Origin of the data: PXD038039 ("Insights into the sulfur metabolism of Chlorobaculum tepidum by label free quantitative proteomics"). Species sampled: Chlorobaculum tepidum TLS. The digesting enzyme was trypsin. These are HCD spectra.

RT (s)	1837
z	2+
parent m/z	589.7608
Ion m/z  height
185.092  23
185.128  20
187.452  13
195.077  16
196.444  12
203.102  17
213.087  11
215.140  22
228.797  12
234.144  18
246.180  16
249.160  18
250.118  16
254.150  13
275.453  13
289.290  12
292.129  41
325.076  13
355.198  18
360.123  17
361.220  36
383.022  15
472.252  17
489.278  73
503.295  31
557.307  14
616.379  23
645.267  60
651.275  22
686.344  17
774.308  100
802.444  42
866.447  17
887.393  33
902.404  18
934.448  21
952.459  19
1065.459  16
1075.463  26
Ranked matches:
1. AGYIEYSGM(diox)R	0.35
2. something unlisted	0.65
Annotation:
645.267  y5
774.308  y6
887.393  y7
292.129  b3